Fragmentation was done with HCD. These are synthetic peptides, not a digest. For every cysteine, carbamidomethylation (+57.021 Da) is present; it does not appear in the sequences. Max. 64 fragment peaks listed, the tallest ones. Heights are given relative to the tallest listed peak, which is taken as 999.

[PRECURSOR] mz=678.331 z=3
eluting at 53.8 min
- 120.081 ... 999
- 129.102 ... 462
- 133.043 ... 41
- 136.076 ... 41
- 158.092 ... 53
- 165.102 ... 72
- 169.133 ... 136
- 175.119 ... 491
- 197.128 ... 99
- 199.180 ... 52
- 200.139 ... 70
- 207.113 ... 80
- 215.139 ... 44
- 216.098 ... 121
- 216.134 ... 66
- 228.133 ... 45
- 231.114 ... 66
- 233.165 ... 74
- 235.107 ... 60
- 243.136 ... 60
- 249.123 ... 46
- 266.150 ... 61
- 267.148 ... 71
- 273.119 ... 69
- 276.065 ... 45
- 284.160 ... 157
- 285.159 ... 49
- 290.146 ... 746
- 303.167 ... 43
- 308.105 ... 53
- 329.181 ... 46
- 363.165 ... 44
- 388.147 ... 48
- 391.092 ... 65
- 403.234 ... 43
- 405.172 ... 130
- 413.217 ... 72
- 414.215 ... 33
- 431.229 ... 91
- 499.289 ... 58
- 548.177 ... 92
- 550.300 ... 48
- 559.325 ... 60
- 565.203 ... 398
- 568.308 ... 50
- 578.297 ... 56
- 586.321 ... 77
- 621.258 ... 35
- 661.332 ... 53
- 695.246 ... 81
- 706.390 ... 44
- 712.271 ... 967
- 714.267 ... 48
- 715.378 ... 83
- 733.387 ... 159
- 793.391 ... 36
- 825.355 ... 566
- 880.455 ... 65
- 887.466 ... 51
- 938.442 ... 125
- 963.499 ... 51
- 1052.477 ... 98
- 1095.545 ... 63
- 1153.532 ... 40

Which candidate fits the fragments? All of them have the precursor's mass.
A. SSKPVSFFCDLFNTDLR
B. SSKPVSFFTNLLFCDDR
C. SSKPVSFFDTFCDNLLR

Answer: B

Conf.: 0.99
Labelled peaks: 175.119: y1 | 290.146: y2 | 405.172: y3 | 565.203: y4 | 712.271: y5 | 825.355: y6 | 938.442: y7 | 1052.477: y8 | 1153.532: y9 | 303.167: b3 | 499.289: b5 | 586.321: b6 | 733.387: b7 | 880.455: b8 | 1095.545: b10 | 158.092: y1-NH3 | 273.119: y2-NH3 | 388.147: y3-NH3 | 548.177: y4-NH3 | 695.246: y5-NH3 | 285.159: b3-H2O | 568.308: b6-H2O | 715.378: b7-H2O | 963.499: b9-H2O | 169.133: int PV-CO | 197.128: int PV | 200.139: int NL-CO | 207.113: int SF-CO | 216.098: int TN | 216.134: int SK | 228.133: int NL | 231.114: int FT-H2O | 235.107: int SF | 249.123: int FT | 266.150: int PVS-H2O | 276.065: int CD | 284.160: int PVS | 308.105: int FC | 329.181: int TNL | 363.165: int FTN | 391.092: int CDD | 431.229: int PVSF | 578.297: int PVSFF | 120.081: Imm-F | 133.043: Imm-C(cam)